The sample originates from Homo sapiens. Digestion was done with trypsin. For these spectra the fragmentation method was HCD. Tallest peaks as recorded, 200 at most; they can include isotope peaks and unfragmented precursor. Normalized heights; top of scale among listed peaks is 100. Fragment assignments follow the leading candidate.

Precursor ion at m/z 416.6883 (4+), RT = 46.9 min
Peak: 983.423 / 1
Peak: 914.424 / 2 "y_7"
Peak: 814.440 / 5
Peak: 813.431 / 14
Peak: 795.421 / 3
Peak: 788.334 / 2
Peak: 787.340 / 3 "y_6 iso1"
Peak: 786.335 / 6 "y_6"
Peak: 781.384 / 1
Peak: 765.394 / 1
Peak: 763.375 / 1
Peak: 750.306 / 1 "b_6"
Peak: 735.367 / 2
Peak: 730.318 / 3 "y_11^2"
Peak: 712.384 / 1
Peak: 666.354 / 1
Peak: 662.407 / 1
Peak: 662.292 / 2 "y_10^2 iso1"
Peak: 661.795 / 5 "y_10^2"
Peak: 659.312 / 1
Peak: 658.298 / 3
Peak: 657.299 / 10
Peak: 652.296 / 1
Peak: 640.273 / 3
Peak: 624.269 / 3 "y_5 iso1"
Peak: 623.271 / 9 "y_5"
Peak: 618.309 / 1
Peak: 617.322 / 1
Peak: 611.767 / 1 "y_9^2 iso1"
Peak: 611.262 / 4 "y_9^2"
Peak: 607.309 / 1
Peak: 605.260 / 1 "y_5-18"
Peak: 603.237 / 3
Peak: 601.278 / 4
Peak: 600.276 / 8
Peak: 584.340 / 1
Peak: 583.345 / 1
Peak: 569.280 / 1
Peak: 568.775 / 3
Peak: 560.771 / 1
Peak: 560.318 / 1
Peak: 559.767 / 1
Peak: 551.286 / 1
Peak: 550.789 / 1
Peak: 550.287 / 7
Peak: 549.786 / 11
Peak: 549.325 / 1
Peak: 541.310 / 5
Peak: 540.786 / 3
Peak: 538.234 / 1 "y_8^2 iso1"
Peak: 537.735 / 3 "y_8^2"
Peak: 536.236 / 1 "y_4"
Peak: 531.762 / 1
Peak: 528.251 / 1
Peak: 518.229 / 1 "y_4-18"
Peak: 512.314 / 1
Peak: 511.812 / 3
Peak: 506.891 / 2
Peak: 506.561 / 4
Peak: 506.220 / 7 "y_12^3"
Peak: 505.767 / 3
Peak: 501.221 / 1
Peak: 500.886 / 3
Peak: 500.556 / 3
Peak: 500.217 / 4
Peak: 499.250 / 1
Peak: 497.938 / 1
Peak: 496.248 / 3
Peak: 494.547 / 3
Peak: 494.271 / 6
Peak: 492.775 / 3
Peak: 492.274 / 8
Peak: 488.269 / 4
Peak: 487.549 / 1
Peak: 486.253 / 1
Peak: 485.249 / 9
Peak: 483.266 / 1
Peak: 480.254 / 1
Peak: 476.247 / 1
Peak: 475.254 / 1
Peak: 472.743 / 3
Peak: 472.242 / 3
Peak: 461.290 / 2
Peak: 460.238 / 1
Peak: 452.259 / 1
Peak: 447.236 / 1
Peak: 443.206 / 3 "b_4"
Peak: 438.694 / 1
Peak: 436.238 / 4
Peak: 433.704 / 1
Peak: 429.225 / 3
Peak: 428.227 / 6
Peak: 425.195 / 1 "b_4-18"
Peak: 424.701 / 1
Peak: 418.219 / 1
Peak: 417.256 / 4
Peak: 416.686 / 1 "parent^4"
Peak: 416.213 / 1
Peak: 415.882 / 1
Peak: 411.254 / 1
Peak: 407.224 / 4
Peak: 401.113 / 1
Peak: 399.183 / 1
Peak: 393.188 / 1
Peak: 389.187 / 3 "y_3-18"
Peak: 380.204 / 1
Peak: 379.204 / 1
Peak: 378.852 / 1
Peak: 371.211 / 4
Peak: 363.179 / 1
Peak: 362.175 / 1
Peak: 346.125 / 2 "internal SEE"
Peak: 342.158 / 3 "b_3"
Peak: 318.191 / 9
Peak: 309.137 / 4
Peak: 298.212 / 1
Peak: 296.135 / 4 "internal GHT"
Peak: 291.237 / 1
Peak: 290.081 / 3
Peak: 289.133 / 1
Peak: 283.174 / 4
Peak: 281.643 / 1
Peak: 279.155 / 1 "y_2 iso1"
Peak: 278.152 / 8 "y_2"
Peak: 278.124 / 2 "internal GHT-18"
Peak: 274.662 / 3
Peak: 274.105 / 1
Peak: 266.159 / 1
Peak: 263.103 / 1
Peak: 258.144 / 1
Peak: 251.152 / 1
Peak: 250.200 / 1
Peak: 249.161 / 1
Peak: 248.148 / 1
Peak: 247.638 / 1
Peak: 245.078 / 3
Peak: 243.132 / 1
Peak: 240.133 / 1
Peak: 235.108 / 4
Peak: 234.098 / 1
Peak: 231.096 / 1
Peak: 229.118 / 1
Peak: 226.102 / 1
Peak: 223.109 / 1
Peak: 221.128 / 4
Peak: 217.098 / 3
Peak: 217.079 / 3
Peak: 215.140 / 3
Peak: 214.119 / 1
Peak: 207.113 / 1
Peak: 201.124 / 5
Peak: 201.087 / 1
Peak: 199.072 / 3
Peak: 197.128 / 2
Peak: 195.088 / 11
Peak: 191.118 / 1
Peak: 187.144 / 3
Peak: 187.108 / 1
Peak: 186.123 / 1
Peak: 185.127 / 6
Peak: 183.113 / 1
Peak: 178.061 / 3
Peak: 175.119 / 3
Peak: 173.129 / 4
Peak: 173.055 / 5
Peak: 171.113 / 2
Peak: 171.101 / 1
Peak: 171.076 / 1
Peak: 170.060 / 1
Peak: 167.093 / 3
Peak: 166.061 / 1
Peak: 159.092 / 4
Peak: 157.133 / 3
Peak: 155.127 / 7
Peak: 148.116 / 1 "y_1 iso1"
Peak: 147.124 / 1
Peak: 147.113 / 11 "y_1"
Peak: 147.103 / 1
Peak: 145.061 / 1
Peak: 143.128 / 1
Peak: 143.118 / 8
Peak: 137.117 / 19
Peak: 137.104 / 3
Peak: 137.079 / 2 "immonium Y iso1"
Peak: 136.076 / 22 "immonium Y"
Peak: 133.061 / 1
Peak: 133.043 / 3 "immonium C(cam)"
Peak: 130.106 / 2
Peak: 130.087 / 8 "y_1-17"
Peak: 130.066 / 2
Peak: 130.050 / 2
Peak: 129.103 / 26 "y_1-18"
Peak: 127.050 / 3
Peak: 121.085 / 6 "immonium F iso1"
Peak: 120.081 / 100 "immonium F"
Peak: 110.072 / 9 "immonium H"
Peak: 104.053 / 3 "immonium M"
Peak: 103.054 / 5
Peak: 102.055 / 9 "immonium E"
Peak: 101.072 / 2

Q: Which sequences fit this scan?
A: FGHTFC(+57.02)KYSEEMK
Estimated confidence: 99%

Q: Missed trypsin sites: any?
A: 1, namely after K7.

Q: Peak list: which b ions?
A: b3, b4 and b6.